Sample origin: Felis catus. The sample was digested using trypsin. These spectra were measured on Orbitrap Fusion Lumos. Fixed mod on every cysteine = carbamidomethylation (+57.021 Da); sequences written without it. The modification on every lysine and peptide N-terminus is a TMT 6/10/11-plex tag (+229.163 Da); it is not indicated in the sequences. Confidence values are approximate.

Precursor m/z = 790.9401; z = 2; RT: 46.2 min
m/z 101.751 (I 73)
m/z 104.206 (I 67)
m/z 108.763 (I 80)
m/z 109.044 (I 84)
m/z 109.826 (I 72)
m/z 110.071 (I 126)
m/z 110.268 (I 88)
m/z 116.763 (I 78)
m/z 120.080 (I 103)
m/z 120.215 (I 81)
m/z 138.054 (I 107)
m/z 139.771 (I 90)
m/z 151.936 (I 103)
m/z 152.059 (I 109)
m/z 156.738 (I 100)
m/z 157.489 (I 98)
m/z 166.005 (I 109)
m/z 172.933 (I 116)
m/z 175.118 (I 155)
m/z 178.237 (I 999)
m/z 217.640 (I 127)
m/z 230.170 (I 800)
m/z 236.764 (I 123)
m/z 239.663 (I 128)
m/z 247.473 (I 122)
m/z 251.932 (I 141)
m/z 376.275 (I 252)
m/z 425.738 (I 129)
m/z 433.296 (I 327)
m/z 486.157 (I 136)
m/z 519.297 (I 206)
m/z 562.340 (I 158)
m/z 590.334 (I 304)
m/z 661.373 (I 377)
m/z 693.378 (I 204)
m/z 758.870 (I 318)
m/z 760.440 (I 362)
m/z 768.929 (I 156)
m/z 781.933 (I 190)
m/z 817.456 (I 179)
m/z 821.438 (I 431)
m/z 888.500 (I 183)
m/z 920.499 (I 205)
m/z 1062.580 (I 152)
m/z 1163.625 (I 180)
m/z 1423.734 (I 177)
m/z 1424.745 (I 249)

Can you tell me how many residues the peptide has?
A total of 12 residues.

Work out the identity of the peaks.
- 376.28: y1
- 433.30: y2
- 562.34: y3
- 693.38: y4
- 821.44: y6
- 920.50: y7
- 1062.58: y9
- 1163.63: y10
- 519.30: b3
- 590.33: b4
- 661.37: b5
- 760.44: b6
- 817.46: b7
- 888.50: b8
- 781.93: precursor-H2O(2+)
- 230.17: cleaved tag

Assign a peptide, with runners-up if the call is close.
STTAAVGAMEGK
Match confidence: firm, 99%

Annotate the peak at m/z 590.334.
m/z 590.334: b4, the first 4 residues (STTA), charge 1+.

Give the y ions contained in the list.
y1, y2, y3, y4, y6, y7, y9 and y10.

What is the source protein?
Testin (TES, A0M8S5), residues 214 to 225.